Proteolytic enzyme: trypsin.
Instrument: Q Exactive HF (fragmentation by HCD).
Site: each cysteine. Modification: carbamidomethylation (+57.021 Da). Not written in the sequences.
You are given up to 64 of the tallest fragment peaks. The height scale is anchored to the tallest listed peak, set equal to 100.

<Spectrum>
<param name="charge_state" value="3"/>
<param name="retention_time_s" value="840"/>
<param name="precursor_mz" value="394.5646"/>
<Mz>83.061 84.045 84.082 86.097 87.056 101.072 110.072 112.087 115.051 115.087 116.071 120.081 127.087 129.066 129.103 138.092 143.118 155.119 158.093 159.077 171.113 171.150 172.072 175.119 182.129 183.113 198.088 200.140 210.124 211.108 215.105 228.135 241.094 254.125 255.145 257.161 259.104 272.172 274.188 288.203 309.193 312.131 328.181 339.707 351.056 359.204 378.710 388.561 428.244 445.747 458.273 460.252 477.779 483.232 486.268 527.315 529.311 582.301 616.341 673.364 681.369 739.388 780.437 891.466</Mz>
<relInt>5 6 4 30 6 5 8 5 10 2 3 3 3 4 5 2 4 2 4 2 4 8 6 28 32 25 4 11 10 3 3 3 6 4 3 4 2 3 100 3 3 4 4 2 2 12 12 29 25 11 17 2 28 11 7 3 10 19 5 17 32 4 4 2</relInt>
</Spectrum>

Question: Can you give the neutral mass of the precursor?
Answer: 1180.672 Da, where the mass equals 3 times (m/z − 1.00728).

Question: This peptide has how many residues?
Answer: A total of 10 residues.

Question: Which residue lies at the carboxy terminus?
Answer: Residue: arginine (R).

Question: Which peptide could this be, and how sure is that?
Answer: QVVVNRPDVR
Confidence: 0.99

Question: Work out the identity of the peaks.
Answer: {"175.119": "y1", "274.188": "y2", "486.268": "y4", "378.710": "y6^2", "428.244": "y7^2", "477.779": "y8^2", "527.315": "y9^2", "228.135": "b2", "158.093": "y1-NH3", "257.161": "y2-NH3", "739.388": "y6-NH3", "210.124": "b2-H2O", "211.108": "b2-NH3", "309.193": "b3-H2O", "339.707": "b6-H2O^2", "891.466": "b8-NH3", "445.747": "b8-H2O^2", "101.072": "a1", "200.140": "a2", "388.561": "parent-H2O^3", "215.105": "internal DV", "483.232": "internal NRPD", "84.045": "immonium Q-NH3", "87.056": "immonium N", "112.087": "immonium R-NH3"}

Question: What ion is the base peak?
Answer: m/z 274.188 represents y2, namely the last 2 residues (VR), charge 1+.

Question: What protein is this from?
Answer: ATP-dependent zinc metalloprotease FtsH (ftsH, A0A0S4KSK5), residues 318 to 327.